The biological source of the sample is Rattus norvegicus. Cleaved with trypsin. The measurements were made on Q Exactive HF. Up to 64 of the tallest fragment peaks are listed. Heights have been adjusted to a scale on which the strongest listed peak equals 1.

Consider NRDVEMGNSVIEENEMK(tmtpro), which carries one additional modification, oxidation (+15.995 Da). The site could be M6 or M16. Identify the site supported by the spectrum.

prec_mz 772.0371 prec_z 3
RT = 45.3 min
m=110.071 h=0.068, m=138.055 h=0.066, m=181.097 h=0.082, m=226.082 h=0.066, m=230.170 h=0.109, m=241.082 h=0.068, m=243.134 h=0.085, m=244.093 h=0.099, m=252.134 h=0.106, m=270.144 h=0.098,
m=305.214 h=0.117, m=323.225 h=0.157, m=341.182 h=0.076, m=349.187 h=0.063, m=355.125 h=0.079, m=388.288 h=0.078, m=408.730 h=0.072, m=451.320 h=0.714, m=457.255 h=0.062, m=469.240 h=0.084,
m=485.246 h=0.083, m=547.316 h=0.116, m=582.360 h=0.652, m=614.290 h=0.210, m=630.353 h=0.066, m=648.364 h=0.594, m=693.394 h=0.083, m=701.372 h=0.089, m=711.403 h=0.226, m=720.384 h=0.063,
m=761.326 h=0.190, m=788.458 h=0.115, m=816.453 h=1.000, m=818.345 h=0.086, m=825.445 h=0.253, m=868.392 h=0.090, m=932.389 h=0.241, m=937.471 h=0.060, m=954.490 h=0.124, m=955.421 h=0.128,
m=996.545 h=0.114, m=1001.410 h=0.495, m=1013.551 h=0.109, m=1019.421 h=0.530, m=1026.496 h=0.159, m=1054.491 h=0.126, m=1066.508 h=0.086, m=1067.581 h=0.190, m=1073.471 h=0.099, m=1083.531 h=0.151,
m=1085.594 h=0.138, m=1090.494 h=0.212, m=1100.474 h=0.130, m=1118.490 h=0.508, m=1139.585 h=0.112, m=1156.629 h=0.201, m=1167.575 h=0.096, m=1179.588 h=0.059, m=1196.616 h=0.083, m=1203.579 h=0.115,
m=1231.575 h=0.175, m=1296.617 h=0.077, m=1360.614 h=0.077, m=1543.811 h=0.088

The modification is placed on M6, which gives NRDVEM(ox)GNSVIEENEMK(tmtpro). With the modification on M6 there is a fit to y2 at 582.360, b9 at 1019.421 and b10 at 1118.490; with it on M16 there is not.

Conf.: near certain, 99%
Assignments:
int(EN-H2O) 226.082
int(IE) 243.134
int(EN) 244.093
whole tag 305.214
y1 451.320
a4 457.255
b4 485.246
y2 582.360
b5 614.290
y3-H2O 693.394
y3 711.403
b6 761.326
b7 818.345
y4 825.445
b8-CH4SO 868.392
b8 932.389
y5 954.490
b9-CH4SO 955.421
b9-H2O 1001.410
b9 1019.421
b10-CH4SO 1054.491
y6-NH3 1066.508
y6 1083.531
a10 1090.494
b10-H2O 1100.474
b10 1118.490
b11-CH4SO 1167.575
y7-NH3 1179.588
y7 1196.616
a11 1203.579
b11 1231.575
b12-CH4SO 1296.617
b12 1360.614